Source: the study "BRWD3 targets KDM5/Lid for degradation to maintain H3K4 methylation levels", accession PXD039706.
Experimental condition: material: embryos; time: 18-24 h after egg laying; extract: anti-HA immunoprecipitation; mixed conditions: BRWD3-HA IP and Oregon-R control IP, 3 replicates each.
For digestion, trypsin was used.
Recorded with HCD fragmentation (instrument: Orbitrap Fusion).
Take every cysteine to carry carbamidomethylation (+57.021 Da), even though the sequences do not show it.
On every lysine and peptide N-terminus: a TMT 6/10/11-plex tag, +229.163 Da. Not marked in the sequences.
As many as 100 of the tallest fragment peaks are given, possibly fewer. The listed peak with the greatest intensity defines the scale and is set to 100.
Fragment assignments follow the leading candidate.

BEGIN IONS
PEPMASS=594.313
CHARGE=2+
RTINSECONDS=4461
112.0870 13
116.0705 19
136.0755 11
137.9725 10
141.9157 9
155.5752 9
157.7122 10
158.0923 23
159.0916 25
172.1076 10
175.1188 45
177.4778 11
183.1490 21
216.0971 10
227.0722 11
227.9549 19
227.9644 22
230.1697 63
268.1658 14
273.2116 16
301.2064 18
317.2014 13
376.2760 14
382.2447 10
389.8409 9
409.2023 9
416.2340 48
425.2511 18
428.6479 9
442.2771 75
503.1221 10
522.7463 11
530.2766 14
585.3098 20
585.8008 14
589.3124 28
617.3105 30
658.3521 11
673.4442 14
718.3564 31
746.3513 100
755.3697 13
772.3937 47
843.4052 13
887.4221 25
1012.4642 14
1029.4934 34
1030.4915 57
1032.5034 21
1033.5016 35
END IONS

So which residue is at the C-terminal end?
R (arginine).

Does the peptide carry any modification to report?
No.

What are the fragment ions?
175.12: y1
442.28: y4
658.35: y6
772.39: y7
887.42: y8
301.21: b1
416.23: b2
530.28: b3
617.31: b4
746.35: b5
843.41: b6
158.09: y1-17
425.25: y4-17
755.37: y7-17
273.21: a1
589.31: a4
718.36: a5
585.31: prec-18(2+)
585.80: prec-17(2+)
268.17: internal-PLG
112.09: R-17 immonium
230.17: cleaved tag

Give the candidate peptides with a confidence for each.
* ADNSEPLGR: 99%

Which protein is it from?
Heat shock protein 83 (Hsp83, P02828), residues 162 to 170.